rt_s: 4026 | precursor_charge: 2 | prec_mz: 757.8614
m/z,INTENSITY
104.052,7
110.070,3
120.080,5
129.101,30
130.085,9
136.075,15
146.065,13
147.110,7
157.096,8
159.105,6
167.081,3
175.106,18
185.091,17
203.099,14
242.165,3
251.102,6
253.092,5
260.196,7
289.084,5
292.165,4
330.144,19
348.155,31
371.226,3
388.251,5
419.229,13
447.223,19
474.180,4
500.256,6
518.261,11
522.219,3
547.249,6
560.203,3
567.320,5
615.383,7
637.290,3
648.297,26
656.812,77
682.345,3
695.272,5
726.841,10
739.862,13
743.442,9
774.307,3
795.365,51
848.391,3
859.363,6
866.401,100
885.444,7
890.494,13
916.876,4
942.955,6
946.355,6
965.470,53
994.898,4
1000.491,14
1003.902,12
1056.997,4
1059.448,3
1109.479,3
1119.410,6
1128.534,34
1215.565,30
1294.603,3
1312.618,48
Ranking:
* TTPSYVAFTENER	99%
Formula: C66H99N17O24 | Matched intensity: 67% | Backbone bonds with an ion: 8 of 12 | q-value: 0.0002 | Neutral mass: 1513.708 Da | Order not shown by the fragments: E10-R13
What each peak is:
547.249: y4
648.297: y5
795.365: y6
866.401: y7
965.470: y8
1128.534: y9
1215.565: y10
1312.618: y11
656.812: y11++
848.391: y7-H2O
1294.603: y11-H2O
185.091: b2-H2O
175.106: a2
251.102: SY internal
330.144: PSY-H2O internal
348.155: PSY internal
419.229: VAFT internal
447.223: PSYV internal
474.180: TENE internal
518.261: PSYVA internal
120.080: F immonium
136.075: Y immonium

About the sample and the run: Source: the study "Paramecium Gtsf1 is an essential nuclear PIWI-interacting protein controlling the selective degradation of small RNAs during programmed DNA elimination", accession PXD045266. The sample was taken from Paramecium triaurelia. The sample: strain: 51; material: whole cells; time: about 1.5 h before onset of autogamy; extract: anti-FLAG immunoprecipitation. Digest: trypsin. Instrument of acquisition: LTQ Orbitrap Elite.